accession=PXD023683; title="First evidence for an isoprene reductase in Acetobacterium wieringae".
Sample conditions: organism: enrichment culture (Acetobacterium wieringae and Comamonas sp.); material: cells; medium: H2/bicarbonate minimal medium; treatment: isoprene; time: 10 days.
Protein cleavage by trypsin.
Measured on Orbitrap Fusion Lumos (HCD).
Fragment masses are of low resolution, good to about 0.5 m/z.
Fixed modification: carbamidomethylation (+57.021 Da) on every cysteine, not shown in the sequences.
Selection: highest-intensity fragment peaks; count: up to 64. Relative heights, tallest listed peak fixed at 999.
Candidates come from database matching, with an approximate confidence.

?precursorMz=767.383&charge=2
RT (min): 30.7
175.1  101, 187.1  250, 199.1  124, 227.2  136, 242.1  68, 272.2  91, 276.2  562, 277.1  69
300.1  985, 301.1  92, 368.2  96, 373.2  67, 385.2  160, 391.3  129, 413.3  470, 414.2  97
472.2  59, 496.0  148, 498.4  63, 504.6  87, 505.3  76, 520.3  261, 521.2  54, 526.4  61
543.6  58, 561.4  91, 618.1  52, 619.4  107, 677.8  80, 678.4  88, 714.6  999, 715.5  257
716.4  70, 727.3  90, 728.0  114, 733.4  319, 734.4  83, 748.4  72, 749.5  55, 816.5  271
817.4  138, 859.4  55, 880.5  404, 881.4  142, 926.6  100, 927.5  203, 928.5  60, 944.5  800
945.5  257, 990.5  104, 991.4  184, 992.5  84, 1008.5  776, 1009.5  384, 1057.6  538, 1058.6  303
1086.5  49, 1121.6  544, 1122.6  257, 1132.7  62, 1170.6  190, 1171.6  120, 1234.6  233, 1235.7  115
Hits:
* GEILIQM[Oxidation]NVEDTR [very strong, 99%]
Modified residues: oxidation on M7
Formula: C63H108N18O24S
Bonds covered: 11 of 12
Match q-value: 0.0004
Neutral mass: 1532.751 Da
Ions assigned: 300.1 is b3, 1008.5 is y8, 276.2 is y2, 1121.6 is y9, 413.3 is b4, 880.5 is y7, 1009.5 is y8 iso1, 733.4 is y6, 520.3 is y4, 1122.6 is y9 iso1, 187.1 is b2, 1234.6 is y10, 991.4 is y8-NH3, 385.2 is a4, 881.4 is y7 iso1, 391.3 is y3, 1235.7 is y10 iso1, 619.4 is y5, 990.5 is y8-H2O, 175.1 is y1, 414.2 is b4 iso1, 561.4 is y9++, 272.2 is a3, 992.5 is y8-NH3 iso1, 734.4 is y6 iso1, 373.2 is y3-H2O, 498.4 is a5, 526.4 is b5, 521.2 is y4 iso1, 618.1 is y10++